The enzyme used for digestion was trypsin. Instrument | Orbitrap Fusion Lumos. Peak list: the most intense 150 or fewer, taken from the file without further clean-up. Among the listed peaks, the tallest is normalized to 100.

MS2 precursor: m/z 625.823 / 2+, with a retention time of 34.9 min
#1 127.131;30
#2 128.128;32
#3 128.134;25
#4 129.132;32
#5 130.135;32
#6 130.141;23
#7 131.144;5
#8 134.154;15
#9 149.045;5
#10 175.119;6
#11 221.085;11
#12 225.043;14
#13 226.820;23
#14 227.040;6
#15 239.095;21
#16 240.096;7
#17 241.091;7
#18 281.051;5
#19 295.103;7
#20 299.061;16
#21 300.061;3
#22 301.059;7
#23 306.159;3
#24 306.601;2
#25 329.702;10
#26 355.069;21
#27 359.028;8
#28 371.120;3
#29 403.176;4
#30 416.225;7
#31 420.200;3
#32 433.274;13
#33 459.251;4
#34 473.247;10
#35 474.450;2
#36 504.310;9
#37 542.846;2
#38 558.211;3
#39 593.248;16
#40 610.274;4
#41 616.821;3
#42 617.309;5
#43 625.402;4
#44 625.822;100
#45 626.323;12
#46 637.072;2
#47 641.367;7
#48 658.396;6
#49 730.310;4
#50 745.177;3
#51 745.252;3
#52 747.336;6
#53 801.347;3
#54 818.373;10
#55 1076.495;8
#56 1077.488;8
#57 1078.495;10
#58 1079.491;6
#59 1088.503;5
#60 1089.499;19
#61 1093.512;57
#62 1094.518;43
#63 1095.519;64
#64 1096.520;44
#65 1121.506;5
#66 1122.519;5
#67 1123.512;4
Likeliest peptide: (tmtpro)-QAHW(kyn)NMR (90%)
Modified residues: a TMTpro tag on the N-terminus and oxidation to kynurenine on W4
Formula: C47[13C]7H84N16[15N]2O14S
Monoisotopic mass: 1249.6311 Da
Bonds covered: 6 of 6
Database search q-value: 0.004
Precursor neutral mass: 1249.631 Da
Order taken from the database: none
What each peak is: 175.12 is y1, 306.16 is y2, 420.20 is y3, 610.27 is y4, 747.34 is y5, 818.37 is y6, 433.27 is b1, 504.31 is b2, 641.37 is b3, 416.23 is b4++, 473.25 is b5++, 403.18 is y3-NH3, 593.25 is y4-NH3, 730.31 is y5-NH3, 801.35 is y6-NH3, 616.82 is precursor-H2O++, 617.31 is precursor-NH3++, 625.82 is precursor++, 127.13 is reporter, 128.13 is reporter, 128.13 is reporter, 129.13 is reporter, 130.14 is reporter, 130.14 is reporter, 131.14 is reporter, 134.15 is reporter, 626.32 is precursor++ M+1